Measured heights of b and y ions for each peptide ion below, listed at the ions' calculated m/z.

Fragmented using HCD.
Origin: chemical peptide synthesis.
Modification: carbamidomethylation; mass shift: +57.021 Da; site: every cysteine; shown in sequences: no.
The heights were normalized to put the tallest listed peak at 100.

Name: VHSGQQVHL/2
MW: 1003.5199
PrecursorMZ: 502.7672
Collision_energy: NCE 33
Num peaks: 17
132.102 2 y1
237.135 100 b2
269.161 83 y2
319.156 3 b6^2
324.167 10 b3
368.229 11 y3
381.188 1 b4
437.220 7 b8^2
453.233 63 y8^2
496.288 4 y4
509.247 6 b5
624.346 2 y5
637.305 55 b6
681.368 17 y6
736.374 22 b7
768.400 87 y7
905.459 5 y8

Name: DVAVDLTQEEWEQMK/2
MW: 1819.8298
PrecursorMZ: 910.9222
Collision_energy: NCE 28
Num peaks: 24
147.113 7 y1
215.103 39 b2
278.153 10 y2
286.140 100 b3
385.208 17 b4
406.212 13 y3
500.235 13 b5
535.254 17 y4
604.766 1 y9^2
613.319 8 b6
714.367 8 b7
721.334 20 y5
768.356 1 y12^2
803.875 1 y13^2
850.376 17 y6
971.468 1 b9
979.419 25 y7
1100.511 4 b10
1107.478 27 y8
1208.525 44 y9
1321.609 17 y10
1436.636 45 y11
1535.705 6 y12
1606.742 4 y13

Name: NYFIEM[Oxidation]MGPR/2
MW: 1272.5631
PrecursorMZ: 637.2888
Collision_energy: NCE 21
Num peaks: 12
272.172 3 y2
278.114 53 b2
329.193 12 y3
425.182 55 b3
498.736 13 y8^2
538.266 10 b4
580.267 9 y9^2
607.269 20 y5
667.309 9 b5
736.312 53 y6
849.396 64 y7
996.464 100 y8

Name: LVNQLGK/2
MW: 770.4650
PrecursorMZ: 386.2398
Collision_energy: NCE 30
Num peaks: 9
147.113 13 y1
204.134 17 y2
213.160 16 b2
317.218 27 y3
327.203 3 b3
445.277 8 y4
455.261 5 b4
559.320 100 y5
658.388 47 y6

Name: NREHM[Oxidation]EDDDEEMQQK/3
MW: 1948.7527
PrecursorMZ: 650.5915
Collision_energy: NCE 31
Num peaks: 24
147.113 20 y1
269.130 34 b4^2
271.151 7 b2
275.171 19 y2
342.648 29 b5^2
400.194 10 b3
403.230 9 y3
407.169 29 b6^2
464.683 29 b7^2
522.196 18 b8^2
534.270 21 y4
537.253 100 b4
579.709 40 b9^2
644.231 26 b10^2
663.313 19 y5
708.752 63 b11^2
774.272 20 b12^2
792.356 16 y6
838.302 15 b13^2
907.383 12 y7
1022.410 17 y8
1137.436 21 y9
1266.479 9 y10
1547.537 5 b12

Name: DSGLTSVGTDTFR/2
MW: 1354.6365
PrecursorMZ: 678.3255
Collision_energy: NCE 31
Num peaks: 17
175.119 8 y1
203.066 4 b2
260.088 23 b3
322.187 3 y2
373.172 12 b4
423.235 18 y3
474.219 10 b5
538.262 4 y4
561.251 2 b6
639.310 8 y5
660.320 4 b7
696.331 100 y6
795.400 39 y7
882.432 54 y8
983.479 66 y9
1096.563 2 y10
1153.585 4 y11

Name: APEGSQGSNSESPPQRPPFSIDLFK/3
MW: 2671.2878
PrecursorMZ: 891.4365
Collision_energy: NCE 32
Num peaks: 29
147.113 74 y1
169.097 83 b2
294.181 100 y2
298.140 40 b3
355.161 24 b4
407.265 73 y3
442.193 26 b5
522.292 39 y4
532.295 14 y9^2
570.252 10 b6
722.901 11 y12^2
771.427 97 y13^2
814.943 56 y14^2
828.348 11 b9
879.465 16 y15^2
922.981 43 y16^2
980.002 26 y17^2
1023.518 31 y18^2
1044.423 11 b11
1052.029 74 y19^2
1063.582 38 y9
1116.058 23 y20^2
1131.455 15 b12
1133.522 35 b22^2
1159.574 30 y21^2
1188.085 69 y22^2
1252.606 35 y23^2
1541.848 34 y13
1628.880 11 y14

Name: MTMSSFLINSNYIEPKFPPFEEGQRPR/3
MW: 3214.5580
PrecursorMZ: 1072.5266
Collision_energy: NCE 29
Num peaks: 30
175.119 3 y1
233.095 24 b2
272.172 3 y2
307.180 4 y5^2
364.136 4 b3
371.701 3 y6^2
451.168 5 b4
558.283 6 y9^2
606.810 100 y10^2
613.353 6 y5
680.344 11 y11^2
685.268 5 b6
742.395 2 y6
744.391 3 y12^2
792.918 59 y13^2
857.439 14 y14^2
911.437 3 b8
913.981 9 y15^2
995.513 20 y16^2
1052.534 8 y17^2
1096.050 22 y18^2
1153.072 62 y19^2
1209.614 57 y20^2
1212.612 6 y10
1266.156 39 y21^2
1339.690 25 y22^2
1383.206 18 y23^2
1426.722 30 y24^2
1492.242 15 y25^2
1584.828 3 y13

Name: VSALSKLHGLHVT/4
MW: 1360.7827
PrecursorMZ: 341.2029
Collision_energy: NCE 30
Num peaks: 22
110.071 100 imm H
120.066 73 y1
187.108 9 b2
219.134 31 y2
258.145 3 b3
332.182 8 y6^2
336.206 3 b10^3
350.224 6 b7^2
356.193 32 y3
368.889 5 y10^3
388.724 7 y7^2
392.568 3 y11^3
452.772 19 y8^2
469.277 7 y4
496.288 81 y9^2
526.298 36 y5
552.830 54 y10^2
588.348 9 y11^2
663.357 50 y6
776.441 29 y7
904.536 6 y8
991.568 6 y9

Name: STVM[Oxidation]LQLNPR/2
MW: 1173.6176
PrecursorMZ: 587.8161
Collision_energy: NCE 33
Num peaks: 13
175.119 69 y1
189.087 31 b2
272.172 93 y2
288.155 16 b3
386.215 45 y3
435.191 22 b4
444.242 21 y7^2
499.299 49 y4
548.275 16 b5
627.357 83 y5
740.441 100 y6
887.477 65 y7
986.545 19 y8

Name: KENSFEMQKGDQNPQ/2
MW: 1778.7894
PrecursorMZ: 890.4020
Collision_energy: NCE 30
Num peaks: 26
147.076 9 y1
244.129 100 y2
258.145 2 b2
358.172 5 y3
372.188 3 b3
459.220 2 b4
486.231 2 y4
606.288 3 b5
647.790 1 b11^2
658.279 1 y6
711.820 4 b12^2
735.331 8 b6
768.841 10 b13^2
786.374 8 y7
817.367 8 b14^2
826.354 1 y14^2
866.371 8 b7
914.433 2 y8
994.430 8 b8
1045.473 4 y9
1122.525 7 b9
1174.516 3 y10
1294.573 5 b11
1321.584 2 y11
1422.632 5 b12
1536.675 18 b13

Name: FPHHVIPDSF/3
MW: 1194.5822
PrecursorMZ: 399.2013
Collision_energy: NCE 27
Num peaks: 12
166.086 100 y1
245.128 4 b2
253.118 8 y2
309.661 4 b5^2
366.203 13 b6^2
382.187 5 b3
472.243 8 b8^2
515.759 3 b9^2
519.246 9 b4
618.315 23 b5
731.399 51 b6
943.478 4 b8